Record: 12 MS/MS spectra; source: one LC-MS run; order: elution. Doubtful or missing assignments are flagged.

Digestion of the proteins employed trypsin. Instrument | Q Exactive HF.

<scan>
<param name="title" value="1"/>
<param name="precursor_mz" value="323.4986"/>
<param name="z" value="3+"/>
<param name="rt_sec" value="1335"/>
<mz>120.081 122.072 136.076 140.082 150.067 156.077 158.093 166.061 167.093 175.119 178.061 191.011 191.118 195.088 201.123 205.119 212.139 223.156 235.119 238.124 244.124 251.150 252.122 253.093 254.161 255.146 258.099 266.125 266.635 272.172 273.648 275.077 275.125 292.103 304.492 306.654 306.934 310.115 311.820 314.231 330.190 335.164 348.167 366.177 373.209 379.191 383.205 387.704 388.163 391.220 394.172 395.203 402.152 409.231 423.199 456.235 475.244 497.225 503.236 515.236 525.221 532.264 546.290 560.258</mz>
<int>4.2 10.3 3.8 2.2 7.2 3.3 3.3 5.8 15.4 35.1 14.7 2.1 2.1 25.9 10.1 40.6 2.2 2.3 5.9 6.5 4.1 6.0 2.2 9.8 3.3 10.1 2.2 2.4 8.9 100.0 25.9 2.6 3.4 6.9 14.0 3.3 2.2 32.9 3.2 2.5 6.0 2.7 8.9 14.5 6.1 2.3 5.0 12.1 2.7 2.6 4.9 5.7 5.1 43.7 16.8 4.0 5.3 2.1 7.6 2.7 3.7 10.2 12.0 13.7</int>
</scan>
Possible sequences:
1. DETLTHPR - 30%
2. GHWRDAAR - 10%
Different peptides fit this precursor.
Matched peaks, taking the likeliest candidate: y2 at 272.172, y3 at 409.231, y3++ at 205.119, y1 at 175.119, b5 at 560.258, a5 at 532.264, y2-NH3 at 255.146, y2-H2O at 254.161, y1-NH3 at 158.093, y3-H2O at 391.220

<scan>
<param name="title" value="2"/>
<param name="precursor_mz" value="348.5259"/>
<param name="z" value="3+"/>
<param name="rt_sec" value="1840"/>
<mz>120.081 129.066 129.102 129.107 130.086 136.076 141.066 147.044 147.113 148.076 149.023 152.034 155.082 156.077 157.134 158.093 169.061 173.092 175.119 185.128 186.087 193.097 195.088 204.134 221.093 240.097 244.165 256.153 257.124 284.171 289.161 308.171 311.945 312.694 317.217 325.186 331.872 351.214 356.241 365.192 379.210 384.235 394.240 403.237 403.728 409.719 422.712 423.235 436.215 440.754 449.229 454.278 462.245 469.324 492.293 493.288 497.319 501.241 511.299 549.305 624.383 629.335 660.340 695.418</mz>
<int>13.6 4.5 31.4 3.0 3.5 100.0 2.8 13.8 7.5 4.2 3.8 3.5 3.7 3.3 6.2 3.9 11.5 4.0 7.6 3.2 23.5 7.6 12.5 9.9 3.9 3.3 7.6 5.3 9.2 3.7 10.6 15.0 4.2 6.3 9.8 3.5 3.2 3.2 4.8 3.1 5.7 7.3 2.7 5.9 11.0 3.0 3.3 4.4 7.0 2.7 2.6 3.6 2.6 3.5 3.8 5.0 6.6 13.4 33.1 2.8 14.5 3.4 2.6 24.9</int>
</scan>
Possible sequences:
1. YGQAIGHIGK - 99%
Error: -0.1 ppm
Matched peaks: Imm-Y at 136.076, y5 at 511.299, y1-H2O at 129.102, y7 at 695.418, int(GQ) at 186.087, int(IGH) at 308.171, y6 at 624.383, int(GH) at 195.088, y8-NH3++ at 403.728, y2 at 204.134, y3 at 317.217, int(GQA) at 257.124, a2 at 193.097, y1 at 147.113, y6++ at 312.694, int(AI-CO) at 157.134, int(AIGH) at 379.210, y5++ at 256.153, int(GQ-CO) at 158.093, b2 at 221.093, y4 at 454.278, y1-NH3 at 130.086, int(AI) at 185.128, int(GHIG) at 365.192, y9++ at 440.754, b9++ at 449.229

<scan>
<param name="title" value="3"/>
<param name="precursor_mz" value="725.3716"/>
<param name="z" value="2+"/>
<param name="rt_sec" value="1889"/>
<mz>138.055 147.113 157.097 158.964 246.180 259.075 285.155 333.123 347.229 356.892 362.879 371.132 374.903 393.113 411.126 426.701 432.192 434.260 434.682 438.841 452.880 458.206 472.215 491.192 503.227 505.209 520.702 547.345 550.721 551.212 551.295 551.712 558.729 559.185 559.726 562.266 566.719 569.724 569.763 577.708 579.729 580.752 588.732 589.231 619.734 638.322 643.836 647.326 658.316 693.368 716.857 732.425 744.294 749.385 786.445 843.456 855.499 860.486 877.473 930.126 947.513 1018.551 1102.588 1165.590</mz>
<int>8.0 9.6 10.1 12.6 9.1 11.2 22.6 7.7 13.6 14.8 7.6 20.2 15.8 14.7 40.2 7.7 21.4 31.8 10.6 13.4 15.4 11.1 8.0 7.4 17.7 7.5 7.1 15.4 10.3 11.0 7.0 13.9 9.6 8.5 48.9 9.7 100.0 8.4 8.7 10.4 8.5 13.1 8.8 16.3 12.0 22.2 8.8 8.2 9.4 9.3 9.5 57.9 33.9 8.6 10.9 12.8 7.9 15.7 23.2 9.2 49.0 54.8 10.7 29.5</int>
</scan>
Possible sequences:
1. VGQM(ox)ASQGQLSTVK - 99%
Error: -0.5 ppm
Matched peaks: y7 at 732.425, y10 at 1018.551, y9 at 947.513, y4 at 434.260, y11 at 1165.590, b3 at 285.155, y12-H2O++ at 638.322, b4 at 432.192, b5 at 503.227, y8 at 860.486, y5 at 547.345, y3 at 347.229, y8-NH3 at 843.456, b2 at 157.097, y1 at 147.113, prec-NH3++ at 716.857, prec-CH4SO++ at 693.368, y2 at 246.180, y12++ at 647.326, int(GQM(ox)) at 333.123

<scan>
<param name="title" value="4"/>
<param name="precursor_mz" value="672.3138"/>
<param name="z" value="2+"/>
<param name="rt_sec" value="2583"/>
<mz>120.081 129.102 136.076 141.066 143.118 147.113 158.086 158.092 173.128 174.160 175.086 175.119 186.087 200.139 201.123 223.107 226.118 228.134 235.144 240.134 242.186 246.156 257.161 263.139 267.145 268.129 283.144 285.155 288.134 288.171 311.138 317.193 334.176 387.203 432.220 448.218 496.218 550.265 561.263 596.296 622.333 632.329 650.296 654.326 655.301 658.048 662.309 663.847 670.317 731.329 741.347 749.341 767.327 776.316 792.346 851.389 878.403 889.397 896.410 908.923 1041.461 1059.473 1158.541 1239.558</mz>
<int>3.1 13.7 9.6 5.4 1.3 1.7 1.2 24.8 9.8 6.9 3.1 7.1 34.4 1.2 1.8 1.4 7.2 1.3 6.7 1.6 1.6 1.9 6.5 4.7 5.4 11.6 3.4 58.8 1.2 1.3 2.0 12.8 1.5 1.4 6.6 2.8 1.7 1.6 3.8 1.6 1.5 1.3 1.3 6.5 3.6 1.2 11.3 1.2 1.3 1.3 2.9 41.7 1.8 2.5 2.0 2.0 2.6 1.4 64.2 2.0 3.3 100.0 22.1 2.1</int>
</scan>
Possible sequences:
1. NAVYFSTEDAAR - 99%
Error: -1.7 ppm
Matched peaks: y9 at 1059.473, y8 at 896.410, b3 at 285.155, y7 at 749.341, b2 at 186.087, a2 at 158.092, y10 at 1158.541, y3 at 317.193, b3-NH3 at 268.129, y6 at 662.309, Imm-Y at 136.076, y1 at 175.119, int(VY-CO) at 235.144, y4 at 432.220, a3 at 257.161, b3-H2O at 267.145, int(VY) at 263.139, y5 at 561.263, int(YF-CO) at 283.144, y9-H2O at 1041.461, Imm-F at 120.081, b4 at 448.218, y8-H2O at 878.403, int(YF) at 311.138, y2 at 246.156, int(AVY) at 334.176, y7-H2O at 731.329

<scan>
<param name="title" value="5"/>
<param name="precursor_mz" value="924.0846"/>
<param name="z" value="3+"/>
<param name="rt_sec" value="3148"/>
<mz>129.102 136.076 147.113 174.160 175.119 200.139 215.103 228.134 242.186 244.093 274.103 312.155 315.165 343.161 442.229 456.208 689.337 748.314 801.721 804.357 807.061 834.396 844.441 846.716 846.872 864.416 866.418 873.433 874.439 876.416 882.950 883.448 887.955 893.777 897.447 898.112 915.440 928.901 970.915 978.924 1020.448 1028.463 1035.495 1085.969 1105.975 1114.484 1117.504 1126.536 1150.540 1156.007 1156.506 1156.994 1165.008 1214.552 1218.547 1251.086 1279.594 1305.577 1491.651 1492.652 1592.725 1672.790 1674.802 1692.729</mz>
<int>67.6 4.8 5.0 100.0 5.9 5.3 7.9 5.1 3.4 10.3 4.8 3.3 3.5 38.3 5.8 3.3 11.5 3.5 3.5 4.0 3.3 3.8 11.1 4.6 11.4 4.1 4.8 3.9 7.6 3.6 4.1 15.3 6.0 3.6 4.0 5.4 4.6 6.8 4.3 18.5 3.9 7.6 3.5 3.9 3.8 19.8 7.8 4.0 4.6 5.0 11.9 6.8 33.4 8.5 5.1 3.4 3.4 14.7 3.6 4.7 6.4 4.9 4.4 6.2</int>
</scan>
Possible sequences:
1. VDQVTGDVTYSNWSTNQADHTFER - 99%
Error: +1.9 ppm
Matched peaks: b3 at 343.161, y20++ at 1165.008, y19++ at 1114.484, y16++ at 978.924, y11 at 1305.577, y20-NH3++ at 1156.506, y5 at 689.337, y14++ at 846.872, int(DQ) at 244.093, y21++ at 1214.552, b2 at 215.103, y9 at 1117.504, y17++ at 1028.463, y14 at 1692.729, y1 at 175.119, b4 at 442.229, int(QV-CO) at 200.139, y10 at 1218.547, int(QV) at 228.134, y20-H2O++ at 1156.007, int(TGD) at 274.103, Imm-Y at 136.076, y12 isotope at 1492.652, b9 at 915.440, y6 at 804.357, y18++ at 1085.969, y19-NH3++ at 1105.975, y12 at 1491.651, a3 at 315.165

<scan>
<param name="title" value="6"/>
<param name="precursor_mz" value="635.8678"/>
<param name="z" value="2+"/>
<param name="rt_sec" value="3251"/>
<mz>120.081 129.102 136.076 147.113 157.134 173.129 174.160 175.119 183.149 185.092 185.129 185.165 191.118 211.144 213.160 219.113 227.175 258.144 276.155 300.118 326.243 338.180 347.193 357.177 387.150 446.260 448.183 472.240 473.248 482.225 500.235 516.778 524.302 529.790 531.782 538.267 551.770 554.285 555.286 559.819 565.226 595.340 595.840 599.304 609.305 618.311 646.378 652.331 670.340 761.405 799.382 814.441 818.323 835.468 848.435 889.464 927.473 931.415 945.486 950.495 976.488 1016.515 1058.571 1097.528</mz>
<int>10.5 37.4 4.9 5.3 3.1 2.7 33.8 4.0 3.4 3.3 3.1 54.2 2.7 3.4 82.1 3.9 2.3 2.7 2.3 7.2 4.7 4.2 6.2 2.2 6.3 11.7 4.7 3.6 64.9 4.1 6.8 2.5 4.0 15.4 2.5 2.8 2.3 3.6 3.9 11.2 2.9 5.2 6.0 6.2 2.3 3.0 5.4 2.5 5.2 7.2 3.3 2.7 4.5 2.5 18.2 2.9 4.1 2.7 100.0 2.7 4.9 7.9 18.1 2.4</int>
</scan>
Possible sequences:
1. LVLPSDSIVAEK - 99%
Error: +2.4 ppm
Matched peaks: y9 at 945.486, b2 at 213.160, y9++ at 473.248, a2 at 185.165, y1-H2O at 129.102, y8 at 848.435, y10 at 1058.571, y10++ at 529.790, y4 at 446.260, y7 at 761.405, int(PSD) at 300.118, int(PSDSI) at 500.235, int(PSDS) at 387.150, y3 at 347.193, int(PSDSIV) at 599.304, y6 at 646.378, y1 at 147.113, b3 at 326.243, y9-H2O at 927.473, int(LP-CO) at 183.149, int(LP) at 211.144, int(PS) at 185.092, y2-H2O at 258.144, y2 at 276.155

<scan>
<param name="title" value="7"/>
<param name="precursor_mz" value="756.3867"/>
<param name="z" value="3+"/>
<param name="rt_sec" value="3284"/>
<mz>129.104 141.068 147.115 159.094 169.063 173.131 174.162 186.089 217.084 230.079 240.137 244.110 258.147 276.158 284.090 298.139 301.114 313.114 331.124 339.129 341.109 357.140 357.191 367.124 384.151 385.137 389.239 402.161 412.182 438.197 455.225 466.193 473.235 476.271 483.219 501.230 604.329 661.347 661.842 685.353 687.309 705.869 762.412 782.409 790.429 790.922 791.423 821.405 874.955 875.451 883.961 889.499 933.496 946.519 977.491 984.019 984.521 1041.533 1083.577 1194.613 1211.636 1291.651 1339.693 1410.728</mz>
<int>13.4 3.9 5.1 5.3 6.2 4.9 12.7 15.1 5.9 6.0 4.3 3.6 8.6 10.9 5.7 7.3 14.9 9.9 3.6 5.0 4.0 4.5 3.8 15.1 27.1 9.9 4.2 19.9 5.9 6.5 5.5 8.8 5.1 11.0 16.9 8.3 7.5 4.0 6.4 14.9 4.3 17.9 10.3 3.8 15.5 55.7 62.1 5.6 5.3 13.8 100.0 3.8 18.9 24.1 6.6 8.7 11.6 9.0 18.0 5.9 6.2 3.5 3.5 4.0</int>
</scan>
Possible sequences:
1. ANDTVWGLAQQHGVSVQSIEK - 99%
Error: +1.8 ppm
Matched peaks: y16++ at 883.961, y15++ isotope at 791.423, y15++ at 790.922, b4-H2O at 384.151, y9 at 946.519, b4 at 402.161, y17++ at 933.496, y10 at 1083.577, y13++ at 705.869, b5-H2O at 483.219, y7 at 790.429, b2 at 186.089, b3 at 301.114, y16-NH3++ at 875.451, y18++ isotope at 984.521, y4 at 476.271, y2 at 276.158, y14++ at 762.412, int(NDT-H2O) at 313.114, b4-NH3 at 385.137, y19++ at 1041.533, y18++ at 984.019, y2-H2O at 258.147, b5 at 501.230, y5 at 604.329, y12-NH3++ at 661.842, y11 at 1211.636, b2-NH3 at 169.063, y11-NH3 at 1194.613, b3-NH3 at 284.090, y16-H2O++ at 874.955, Imm-W at 159.094, y1 at 147.115, a5 at 473.235, b6 at 687.309, y3 at 389.239, y13 at 1410.728, y12-H2O++ at 661.347, y15-NH3++ at 782.409, int(WGL) at 357.191, y8 at 889.499, int(NDT) at 331.124, y12 at 1339.693

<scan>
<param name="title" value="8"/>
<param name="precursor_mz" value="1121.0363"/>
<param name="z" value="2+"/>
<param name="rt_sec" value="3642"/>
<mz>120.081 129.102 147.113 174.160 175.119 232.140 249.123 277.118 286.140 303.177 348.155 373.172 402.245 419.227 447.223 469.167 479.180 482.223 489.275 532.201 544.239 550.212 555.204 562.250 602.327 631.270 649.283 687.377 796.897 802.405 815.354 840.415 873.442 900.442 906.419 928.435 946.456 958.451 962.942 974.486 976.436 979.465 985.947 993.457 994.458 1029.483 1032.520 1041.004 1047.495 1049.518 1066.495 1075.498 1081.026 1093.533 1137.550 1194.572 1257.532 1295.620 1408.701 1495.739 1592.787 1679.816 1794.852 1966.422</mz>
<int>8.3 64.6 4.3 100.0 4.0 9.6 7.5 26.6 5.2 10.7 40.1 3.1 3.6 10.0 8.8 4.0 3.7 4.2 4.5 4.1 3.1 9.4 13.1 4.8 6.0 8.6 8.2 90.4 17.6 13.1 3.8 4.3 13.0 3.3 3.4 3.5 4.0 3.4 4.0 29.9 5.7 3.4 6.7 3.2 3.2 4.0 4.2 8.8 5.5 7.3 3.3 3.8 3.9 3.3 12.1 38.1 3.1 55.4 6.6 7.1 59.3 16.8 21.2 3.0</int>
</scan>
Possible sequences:
1. FEAVDSPSITGYTADPTSVAGR - 99%
Error: -0.7 ppm
Matched peaks: y7 at 687.377, y16 at 1592.787, y13 at 1295.620, b3 at 348.155, y12 at 1194.572, y10 at 974.486, b2 at 277.118, y18 at 1794.852, y16++ at 796.897, y17 at 1679.816, y8 at 802.405, y9 at 873.442, y11 at 1137.550, y3 at 303.177, a4 at 419.227, y2 at 232.140, b4 at 447.223, b6-H2O at 631.270, Imm-F at 120.081, b6 at 649.283, a2 at 249.123, y15 at 1495.739, y14 at 1408.701, b10 at 1047.495, int(AVD) at 286.140, b5 at 562.250, y5 at 489.275, y17++ at 840.415, b10-H2O at 1029.483, y1 at 175.119, b9 at 946.456, b8-H2O at 815.354, y4 at 402.245, b9-H2O at 928.435, int(AVDS) at 373.172, b5-H2O at 544.239

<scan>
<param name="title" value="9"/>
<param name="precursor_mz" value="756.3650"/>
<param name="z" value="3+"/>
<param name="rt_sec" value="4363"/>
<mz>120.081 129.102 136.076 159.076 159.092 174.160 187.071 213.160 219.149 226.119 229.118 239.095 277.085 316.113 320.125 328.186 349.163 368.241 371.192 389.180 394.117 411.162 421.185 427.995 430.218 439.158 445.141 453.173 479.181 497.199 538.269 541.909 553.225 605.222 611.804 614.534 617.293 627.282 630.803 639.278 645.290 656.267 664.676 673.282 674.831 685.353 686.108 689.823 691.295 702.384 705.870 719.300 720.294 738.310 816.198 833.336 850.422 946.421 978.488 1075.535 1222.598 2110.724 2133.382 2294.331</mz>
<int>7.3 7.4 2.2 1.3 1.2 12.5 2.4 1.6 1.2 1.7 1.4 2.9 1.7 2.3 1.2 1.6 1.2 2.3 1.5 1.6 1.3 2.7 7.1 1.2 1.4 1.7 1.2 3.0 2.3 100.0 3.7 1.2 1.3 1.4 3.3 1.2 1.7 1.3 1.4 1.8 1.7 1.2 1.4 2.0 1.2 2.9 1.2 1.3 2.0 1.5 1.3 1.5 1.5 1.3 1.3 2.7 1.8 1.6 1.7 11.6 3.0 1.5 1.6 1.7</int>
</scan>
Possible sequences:
1. DAEM(ox)AALDIVFPQYGFAQHK - 90%
Error: +0.1 ppm
Matched peaks: y9 at 1075.535, y1-H2O at 129.102, Imm-F at 120.081, y9++ at 538.269, y10++ at 611.804, y10 at 1222.598, b8 at 833.336, b2 at 187.071, b3 at 316.113, Imm-Y at 136.076, y7 at 850.422, y8 at 978.488, b9 at 946.421, b6 at 605.222, a2 at 159.076, b4-H2O at 445.141

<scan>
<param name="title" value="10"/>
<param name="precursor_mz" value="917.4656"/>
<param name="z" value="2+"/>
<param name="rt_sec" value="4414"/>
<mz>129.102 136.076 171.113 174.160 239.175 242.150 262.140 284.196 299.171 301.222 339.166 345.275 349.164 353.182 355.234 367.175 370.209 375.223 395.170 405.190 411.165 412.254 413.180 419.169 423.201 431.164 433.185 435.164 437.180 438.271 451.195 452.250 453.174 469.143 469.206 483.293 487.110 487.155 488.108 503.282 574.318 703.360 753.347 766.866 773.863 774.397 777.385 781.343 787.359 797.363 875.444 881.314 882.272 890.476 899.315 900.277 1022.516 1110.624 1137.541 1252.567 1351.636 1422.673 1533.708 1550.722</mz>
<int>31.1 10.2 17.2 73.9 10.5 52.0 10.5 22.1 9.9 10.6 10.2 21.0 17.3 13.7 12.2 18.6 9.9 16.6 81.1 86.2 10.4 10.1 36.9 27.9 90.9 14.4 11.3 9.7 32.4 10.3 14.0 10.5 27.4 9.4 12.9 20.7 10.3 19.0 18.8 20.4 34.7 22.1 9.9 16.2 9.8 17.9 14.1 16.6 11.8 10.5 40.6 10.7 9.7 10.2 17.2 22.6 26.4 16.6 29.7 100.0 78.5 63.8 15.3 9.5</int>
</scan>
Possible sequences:
1. GLLQAVDDFTAEAQLDK - 99%
Error: +0.6 ppm
Matched peaks: y11 at 1252.567, y12 at 1351.636, y13 at 1422.673, y8 at 875.444, y5 at 574.318, y1-H2O at 129.102, y10 at 1137.541, y9 at 1022.516, b3 at 284.196, y6 at 703.360, b5 at 483.293, y4 at 503.282, y7 at 774.397, b2 at 171.113, y3 at 375.223, y14-H2O++ at 766.866, y14-NH3 at 1533.708, int(LLQ) at 355.234, y2 at 262.140, b4 at 412.254, int(QAV) at 299.171, y14 at 1550.722

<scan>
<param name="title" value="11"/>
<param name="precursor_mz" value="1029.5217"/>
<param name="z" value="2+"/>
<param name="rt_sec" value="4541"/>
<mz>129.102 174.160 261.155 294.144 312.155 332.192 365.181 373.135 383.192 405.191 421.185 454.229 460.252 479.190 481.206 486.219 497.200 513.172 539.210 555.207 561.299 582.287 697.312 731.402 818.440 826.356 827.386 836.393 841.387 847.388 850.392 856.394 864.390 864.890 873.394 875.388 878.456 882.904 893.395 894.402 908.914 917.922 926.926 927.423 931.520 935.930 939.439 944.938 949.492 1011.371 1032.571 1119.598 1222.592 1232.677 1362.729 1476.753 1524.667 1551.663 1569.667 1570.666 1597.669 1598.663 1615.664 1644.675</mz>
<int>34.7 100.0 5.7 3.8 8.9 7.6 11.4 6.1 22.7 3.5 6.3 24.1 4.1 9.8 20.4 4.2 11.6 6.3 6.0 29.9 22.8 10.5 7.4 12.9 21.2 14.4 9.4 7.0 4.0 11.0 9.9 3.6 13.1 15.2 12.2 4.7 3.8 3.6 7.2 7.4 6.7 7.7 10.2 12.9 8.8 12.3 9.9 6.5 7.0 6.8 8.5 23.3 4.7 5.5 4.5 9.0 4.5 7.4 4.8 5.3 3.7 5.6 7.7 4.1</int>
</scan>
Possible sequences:
1. (pyro)-QVTAAQDELSTLSGITQANK - 99%
Error: +0.6 ppm
Matched peaks: y1-H2O at 129.102, b5 at 454.229, y11 at 1119.598, y5 at 561.299, b4 at 383.192, y8 at 818.440, b8 at 826.356, y7 at 731.402, b4-H2O at 365.181, b6 at 582.287, b9 at 939.439, y14 at 1476.753, b3 at 312.155, y9 at 931.520, y10 at 1032.571, y3 at 332.192, b7 at 697.312, int(QDE) at 373.135, y2 at 261.155, y12 at 1232.677, b12-H2O at 1222.592, int(QDEL) at 486.219, y4 at 460.252, b3-H2O at 294.144

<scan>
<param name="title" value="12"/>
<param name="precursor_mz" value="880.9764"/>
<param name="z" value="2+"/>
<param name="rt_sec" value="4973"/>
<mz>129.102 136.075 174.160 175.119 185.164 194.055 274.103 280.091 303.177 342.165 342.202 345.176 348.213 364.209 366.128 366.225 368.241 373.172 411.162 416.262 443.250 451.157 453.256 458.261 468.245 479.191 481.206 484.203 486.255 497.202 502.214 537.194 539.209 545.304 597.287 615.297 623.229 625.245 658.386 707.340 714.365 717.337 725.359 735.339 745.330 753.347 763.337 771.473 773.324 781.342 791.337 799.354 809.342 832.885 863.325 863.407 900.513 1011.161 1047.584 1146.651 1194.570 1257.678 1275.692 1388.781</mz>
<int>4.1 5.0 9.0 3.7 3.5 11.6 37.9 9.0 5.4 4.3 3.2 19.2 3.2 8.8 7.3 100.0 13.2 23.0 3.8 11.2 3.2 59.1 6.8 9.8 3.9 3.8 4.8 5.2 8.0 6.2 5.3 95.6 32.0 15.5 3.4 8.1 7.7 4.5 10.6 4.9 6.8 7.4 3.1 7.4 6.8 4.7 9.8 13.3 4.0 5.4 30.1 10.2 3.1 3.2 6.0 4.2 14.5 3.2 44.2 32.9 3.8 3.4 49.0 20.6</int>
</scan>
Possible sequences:
1. TGDVIEVFEIIEIQR - 99%
Error: +1.5 ppm
Matched peaks: y10 at 1275.692, y8 at 1047.584, b3 at 274.103, y9 at 1146.651, b4 at 373.172, y11 at 1388.781, a4 at 345.176, y4 at 545.304, y7 at 900.513, y6 at 771.473, y3 at 416.262, y5 at 658.386, a5 at 458.261, b6 at 615.297, b5 at 486.255, b7 at 714.365, y2 at 303.177, b5-H2O at 468.245, y1 at 175.119, y10-H2O at 1257.678, b6-H2O at 597.287, int(VIE) at 342.202